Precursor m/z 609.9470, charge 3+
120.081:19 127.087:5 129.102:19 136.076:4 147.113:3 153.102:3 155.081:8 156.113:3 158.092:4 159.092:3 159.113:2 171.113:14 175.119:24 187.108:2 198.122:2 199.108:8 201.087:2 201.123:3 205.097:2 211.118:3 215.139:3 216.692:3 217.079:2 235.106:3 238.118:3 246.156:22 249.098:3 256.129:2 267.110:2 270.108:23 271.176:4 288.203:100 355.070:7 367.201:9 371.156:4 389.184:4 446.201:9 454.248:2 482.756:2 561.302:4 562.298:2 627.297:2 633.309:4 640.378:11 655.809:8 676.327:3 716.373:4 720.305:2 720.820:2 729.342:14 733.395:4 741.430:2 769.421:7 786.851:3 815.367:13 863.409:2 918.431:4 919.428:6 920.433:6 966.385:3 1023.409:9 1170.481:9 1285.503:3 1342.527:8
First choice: TPGDFGGNFSDSSRDIR
Probability: 0.99
PTMs: none
Formula: C76H114N24O29
Precursor mass error: +0.4 ppm
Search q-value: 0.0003
Observed mass: 1826.819 Da
Order not shown by the fragments: T1-P2, G7-D11, S12-D15
Explained peaks: 288.203 y2 | 175.119 y1 | 270.108 PGD internal | 120.081 Imm-F | 171.113 a2 | 729.342 y13++ | 815.367 y15++ | 446.201 DSSR internal | 367.201 y6++ | 655.809 y12++ | 155.081 PG internal | 199.108 b2 | 127.087 PG-CO internal | 918.431 y8-NH3 | 271.176 y2-NH3 | 371.156 b4 | 158.092 y1-NH3 | 716.373 y6-NH3 | 733.395 y6 | 786.851 y14++ | 238.118 b3-H2O | 235.106 FS internal | 256.129 b3 | 205.097 FG internal | 627.297 y11++
Likely interfering peptide: ARILADEHGWDVTDAR (3+), giving 246.156 y2 | 561.302 y5 | 640.378 b6 | 676.327 y6 | 769.421 b7 | 919.428 y8

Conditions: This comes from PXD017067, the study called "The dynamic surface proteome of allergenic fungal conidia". The study profiles surface-exposed and secreted proteins of allergenic fungal conidia by trypsin shaving, comparing the Aspergillus fumigatus surface proteome across growth temperatures and germination stages, and extends the comparison to Alternaria alternata, Penicillium rubens and Cladosporium herbarum. Recorded for this sample: organism: Alternaria alternata; material: resting conidia. The proteins had been digested by trypsin. For these measurements the instrument was Q Exactive.